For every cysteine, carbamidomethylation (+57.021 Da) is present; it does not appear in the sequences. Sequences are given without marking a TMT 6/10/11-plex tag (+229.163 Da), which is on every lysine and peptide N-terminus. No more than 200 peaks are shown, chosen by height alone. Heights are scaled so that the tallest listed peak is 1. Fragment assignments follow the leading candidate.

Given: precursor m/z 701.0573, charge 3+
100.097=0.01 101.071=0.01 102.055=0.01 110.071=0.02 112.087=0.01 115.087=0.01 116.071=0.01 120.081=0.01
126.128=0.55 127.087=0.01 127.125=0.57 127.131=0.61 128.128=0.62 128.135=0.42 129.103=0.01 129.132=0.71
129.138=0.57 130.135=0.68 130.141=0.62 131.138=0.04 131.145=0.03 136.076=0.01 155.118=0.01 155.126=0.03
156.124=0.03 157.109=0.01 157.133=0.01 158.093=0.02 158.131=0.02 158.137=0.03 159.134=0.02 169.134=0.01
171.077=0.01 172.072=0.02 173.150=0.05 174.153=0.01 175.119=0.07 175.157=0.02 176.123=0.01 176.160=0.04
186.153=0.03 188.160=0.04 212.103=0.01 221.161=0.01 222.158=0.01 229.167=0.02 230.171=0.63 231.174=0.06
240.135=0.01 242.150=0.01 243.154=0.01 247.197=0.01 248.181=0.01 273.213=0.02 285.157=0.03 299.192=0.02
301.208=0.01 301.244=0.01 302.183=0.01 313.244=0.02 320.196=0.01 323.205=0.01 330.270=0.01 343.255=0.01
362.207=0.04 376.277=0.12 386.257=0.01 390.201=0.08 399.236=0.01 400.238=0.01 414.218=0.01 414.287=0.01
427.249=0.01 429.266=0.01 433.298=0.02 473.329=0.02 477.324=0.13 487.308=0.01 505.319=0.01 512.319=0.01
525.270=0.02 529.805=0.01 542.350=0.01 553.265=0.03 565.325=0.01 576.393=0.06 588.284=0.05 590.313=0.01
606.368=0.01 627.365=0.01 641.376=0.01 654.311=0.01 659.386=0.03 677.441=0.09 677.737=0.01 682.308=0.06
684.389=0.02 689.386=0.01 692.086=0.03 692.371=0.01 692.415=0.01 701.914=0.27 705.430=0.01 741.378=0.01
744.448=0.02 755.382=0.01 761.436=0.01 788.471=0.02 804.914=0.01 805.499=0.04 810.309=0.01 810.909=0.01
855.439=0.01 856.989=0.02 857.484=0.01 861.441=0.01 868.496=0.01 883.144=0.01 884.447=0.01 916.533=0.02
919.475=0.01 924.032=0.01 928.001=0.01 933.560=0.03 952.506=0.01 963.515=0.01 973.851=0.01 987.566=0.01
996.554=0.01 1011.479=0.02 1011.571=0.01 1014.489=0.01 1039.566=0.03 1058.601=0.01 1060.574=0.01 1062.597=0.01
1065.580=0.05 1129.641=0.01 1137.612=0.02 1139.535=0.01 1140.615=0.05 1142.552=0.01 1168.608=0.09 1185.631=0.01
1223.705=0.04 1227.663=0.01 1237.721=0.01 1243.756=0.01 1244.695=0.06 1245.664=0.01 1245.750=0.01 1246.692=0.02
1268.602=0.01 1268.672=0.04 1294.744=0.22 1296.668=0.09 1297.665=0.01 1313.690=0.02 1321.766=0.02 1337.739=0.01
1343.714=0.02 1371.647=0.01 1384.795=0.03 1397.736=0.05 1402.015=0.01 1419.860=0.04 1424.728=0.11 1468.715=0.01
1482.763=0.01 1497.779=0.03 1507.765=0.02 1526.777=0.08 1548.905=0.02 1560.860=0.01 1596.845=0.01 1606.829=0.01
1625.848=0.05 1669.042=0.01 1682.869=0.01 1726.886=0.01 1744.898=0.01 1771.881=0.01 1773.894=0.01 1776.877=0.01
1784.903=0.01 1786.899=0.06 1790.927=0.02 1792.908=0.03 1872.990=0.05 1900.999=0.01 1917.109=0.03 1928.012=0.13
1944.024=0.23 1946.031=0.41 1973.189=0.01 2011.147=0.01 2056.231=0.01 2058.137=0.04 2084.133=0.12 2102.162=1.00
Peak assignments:
101.071 → immonium Q
102.055 → immonium E
126.128 → reporter ion
127.125 → reporter ion
127.131 → reporter ion
128.128 → reporter ion
128.135 → reporter ion
129.132 → reporter ion
129.138 → reporter ion
130.135 → reporter ion
130.141 → reporter ion
131.138 → reporter ion
131.145 → reporter ion
136.076 → immonium Y
230.171 → intact tag
231.174 → intact tag iso1
362.207 → a1
376.277 → y1
390.201 → b1
477.324 → y2
525.270 → a2
553.265 → b2
576.393 → y3
654.311 → a3
677.441 → y4
682.308 → b3
788.471 → y5-NH3
805.499 → y5
916.533 → y6-NH3
933.560 → y6
1011.571 → a4
1039.566 → b4
1062.597 → y7
1140.615 → a5
1168.608 → b5
1268.672 → a6
1296.668 → b6
1297.665 → b6 iso1
1419.860 → y8
1424.728 → b7
1507.765 → b8-H2O
1548.905 → y9
1606.829 → b9-H2O
Call: CYEKEQQTVTK (secure)
Molecular formula: C83[13C]12H156N19[15N]3O28S
Monoisotopic mass: 2100.1494 Da
Error: +0.3 ppm
Explained intensity: 62%
Bonds covered: 10 of 10
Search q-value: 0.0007
Protein match: Uveal autoantigen with coiled-coil domains and ankyrin repeats (UACA, Q9BZF9)
Protein positions: 1141-1151
Measured neutral mass: 2100.150 Da
Order taken from the database: none

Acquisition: The sample is from Homo sapiens. Sample conditions: strain: iPSC line with NKX2-1 GFP and SFTPC tdTomato reporters; material: iPSC-derived alveolar epithelial type 2 cells; genotype: doxycycline-inducible KRAS G12D in AAVS1; extract: whole proteome; tmt mix: doxycycline vs vehicle. Proteins were proteolysed with trypsin. These spectra were measured on Q Exactive HF-X. The peak lists were processed by MaxQuant, which moves fragments of known charge to their 1+ m/z.